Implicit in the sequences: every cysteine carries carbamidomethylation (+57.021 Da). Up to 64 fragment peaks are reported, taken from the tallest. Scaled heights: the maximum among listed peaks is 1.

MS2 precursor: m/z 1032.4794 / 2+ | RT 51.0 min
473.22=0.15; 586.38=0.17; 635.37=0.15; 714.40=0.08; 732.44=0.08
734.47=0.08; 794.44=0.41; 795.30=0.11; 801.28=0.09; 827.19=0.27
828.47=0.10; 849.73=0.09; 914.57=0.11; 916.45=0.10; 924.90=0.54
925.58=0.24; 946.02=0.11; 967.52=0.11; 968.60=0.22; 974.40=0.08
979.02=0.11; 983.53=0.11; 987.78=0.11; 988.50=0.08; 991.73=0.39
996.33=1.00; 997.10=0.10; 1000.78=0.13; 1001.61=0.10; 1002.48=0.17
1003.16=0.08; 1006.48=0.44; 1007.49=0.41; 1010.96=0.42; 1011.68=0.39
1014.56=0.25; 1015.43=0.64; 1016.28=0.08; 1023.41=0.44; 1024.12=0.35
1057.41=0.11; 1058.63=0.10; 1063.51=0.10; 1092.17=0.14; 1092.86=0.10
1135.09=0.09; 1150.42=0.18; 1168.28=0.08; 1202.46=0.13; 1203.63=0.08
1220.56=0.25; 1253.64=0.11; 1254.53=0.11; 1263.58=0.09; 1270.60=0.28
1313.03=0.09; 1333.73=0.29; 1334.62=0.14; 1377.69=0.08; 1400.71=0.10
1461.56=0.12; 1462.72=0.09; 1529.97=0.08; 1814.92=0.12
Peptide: QSCGGLQLQNEDVYM(ox)ATK(+6)
Confidence: 0.99
Chemical formula: C78[13C]6H136N24O32S2; Monoisotopic mass: 2062.9395 Da; Precursor error: +2.3 ppm; Protein: Mitochondrial 10-formyltetrahydrofolate dehydrogenase (Aldh1l2, Q8K009); Location: 387-404; Order taken from the database: C3-L6, Q9-D12, Y14-K18
Assignments: y16^2 at 924.90; p-H2O^2 at 1023.41; y11 at 1333.73; y10 at 1220.56; y17^2 at 968.60; b6-NH3 at 586.38; y5 at 635.37; b5-NH3 at 473.22; y11 13C at 1334.62; y12 at 1461.56; y12 13C at 1462.72; b7-NH3 at 714.40; y6 at 734.47

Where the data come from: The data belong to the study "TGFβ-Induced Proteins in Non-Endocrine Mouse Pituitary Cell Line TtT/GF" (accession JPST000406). The sample derives from Mus musculus. Recorded for this sample: strain: TtT/GF; material: cultured cells; silac mix: vehicle (light) and TGFβ (heavy); fraction: fraction 4. For digestion, trypsin was used. Instrument: LTQ Orbitrap. Fragment m/z values are accurate only to about 0.5.